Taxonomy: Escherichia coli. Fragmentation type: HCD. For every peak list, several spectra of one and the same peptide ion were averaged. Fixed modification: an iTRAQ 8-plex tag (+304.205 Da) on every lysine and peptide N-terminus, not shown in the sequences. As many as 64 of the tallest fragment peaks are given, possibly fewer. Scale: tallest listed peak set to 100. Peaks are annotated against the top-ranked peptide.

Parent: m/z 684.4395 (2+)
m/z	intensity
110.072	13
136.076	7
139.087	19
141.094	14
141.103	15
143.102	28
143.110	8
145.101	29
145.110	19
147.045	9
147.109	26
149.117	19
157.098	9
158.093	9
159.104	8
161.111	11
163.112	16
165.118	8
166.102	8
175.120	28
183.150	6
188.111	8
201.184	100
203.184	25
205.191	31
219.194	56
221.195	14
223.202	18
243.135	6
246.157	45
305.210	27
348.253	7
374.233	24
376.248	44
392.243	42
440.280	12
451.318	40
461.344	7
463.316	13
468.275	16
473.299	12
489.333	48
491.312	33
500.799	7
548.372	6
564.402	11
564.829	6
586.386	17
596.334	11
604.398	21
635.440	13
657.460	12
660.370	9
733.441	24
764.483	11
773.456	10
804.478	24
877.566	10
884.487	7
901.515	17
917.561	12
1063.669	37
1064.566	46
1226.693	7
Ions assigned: 305.210: intact tag, 374.233: y4-NH3++, 392.243: b1, 451.318: y1, 463.316: a2, 473.299: b2-H2O, 491.312: b2, 564.402: y2, 586.386: b3-H2O, 604.398: b3, 635.440: y3, 733.441: b4, 764.483: y4, 804.478: b5, 877.566: y5, 917.561: b6
Leading candidate: SVIEALK
P(correct): 99%
PTMs: only the fixed ones | Molecular formula: C48[13C]14H110N14[15N]2O17 | Explained intensity: 27% | Cleavages seen: 6 of 6 | Residues whose order the peaks leave open: none